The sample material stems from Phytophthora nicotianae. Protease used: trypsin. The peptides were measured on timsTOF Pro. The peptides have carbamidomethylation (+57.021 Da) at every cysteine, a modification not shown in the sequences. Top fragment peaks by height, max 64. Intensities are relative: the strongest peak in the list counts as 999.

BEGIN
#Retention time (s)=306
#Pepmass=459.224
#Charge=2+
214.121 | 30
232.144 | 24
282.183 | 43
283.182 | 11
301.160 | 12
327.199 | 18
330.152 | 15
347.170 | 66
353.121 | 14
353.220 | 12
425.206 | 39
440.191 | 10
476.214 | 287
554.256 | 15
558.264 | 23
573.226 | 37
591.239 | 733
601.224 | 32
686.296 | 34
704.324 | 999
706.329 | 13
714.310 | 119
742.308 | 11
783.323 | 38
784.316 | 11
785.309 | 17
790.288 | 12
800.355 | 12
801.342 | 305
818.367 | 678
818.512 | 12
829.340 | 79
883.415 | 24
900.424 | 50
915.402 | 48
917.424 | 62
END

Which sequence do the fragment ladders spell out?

Precursor m/z = 459.224, charge = 2+, neutral mass = 916.433 Da.

y ladder as read from the C-terminus, with water plus a proton (19.018) as the base:
y2 232.144: +213.126 = possibly G + R, or N + V
y3 347.170: +115.026 = tentatively D
y4 476.214: +129.044 = E
y5 591.239: +115.025 = D
y6 704.324: +113.085 = L/I
y7 818.367: +114.043 = N
Delta mass, final y ion to intact peptide (MH+): 99.07 = V

b ladder, starting at 1.007 for a proton, read from the N-terminus:
b2 214.121: +213.114 = possibly G + R, or N + V
b3 327.199: +113.078 = L/I
b? 686.296: +359.097 = a stretch of undetermined residues
Last b ion to whole peptide (MH+, less water): 213.13 = possibly G + R

What the steps support is VNLDE[115.026][213.126]; they leave the rest open. L = Leu or Ile.

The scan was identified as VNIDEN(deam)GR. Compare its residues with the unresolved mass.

115.026: N(deam), 115.027 by calculation
213.126: GR, 213.123 by calculation
Total: 916.425 Da calculated, 916.433 Da from the precursor.

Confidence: 99%
Labelled peaks:
ion	m/z
y6	704.324
y5	591.239
y7	818.367
y7-17	801.342
y4	476.214
y3	347.170
b4-17	425.206
y5-18	573.226
b6	686.296
b2	214.121
y2	232.144
b3	327.199
b5-17	554.256
y7-18	800.355